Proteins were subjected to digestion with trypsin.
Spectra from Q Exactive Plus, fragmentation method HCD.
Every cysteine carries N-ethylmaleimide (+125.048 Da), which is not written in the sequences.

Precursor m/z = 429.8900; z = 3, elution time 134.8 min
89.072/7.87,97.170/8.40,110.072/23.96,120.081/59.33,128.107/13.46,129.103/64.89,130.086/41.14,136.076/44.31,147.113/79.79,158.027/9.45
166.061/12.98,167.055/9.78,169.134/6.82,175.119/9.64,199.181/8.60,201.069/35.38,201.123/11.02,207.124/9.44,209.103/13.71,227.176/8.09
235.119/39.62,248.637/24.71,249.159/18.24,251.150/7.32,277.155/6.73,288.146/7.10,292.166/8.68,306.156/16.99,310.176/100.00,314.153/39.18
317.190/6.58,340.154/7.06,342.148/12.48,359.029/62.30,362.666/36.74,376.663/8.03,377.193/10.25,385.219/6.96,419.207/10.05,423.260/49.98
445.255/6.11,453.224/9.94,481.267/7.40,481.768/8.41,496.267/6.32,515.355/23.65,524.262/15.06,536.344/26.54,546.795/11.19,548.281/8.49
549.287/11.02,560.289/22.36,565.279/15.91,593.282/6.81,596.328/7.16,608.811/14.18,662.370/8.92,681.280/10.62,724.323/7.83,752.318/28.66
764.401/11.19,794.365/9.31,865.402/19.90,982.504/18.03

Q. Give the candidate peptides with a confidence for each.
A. APHAFCLIYK (confidence 99%)

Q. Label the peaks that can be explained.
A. 147.113 = y1 | 310.176 = y2 | 423.260 = y3 | 536.344 = y4 | 764.401 = y5 | 982.504 = y7 | 560.289 = y8 2+ | 608.811 = y9 2+ | 306.156 = b3 | 377.193 = b4 | 524.262 = b5 | 752.318 = b6 | 376.663 = b6 2+ | 865.402 = b7 | 129.103 = y1-H2O | 130.086 = y1-NH3 | 292.166 = y2-H2O | 288.146 = b3-H2O | 496.267 = a5 | 724.323 = a6 | 199.181 = int LI-CO | 207.124 = int PH-CO | 209.103 = int HA | 227.176 = int LI | 235.119 = int PH | 249.159 = int IY-CO | 277.155 = int IY | 314.153 = int CL-CO | 342.148 = int CL | 453.224 = int PHAF | 681.280 = int PHAFC | 794.365 = int PHAFCL | 110.072 = imm(H) | 120.081 = imm(F) | 136.076 = imm(Y)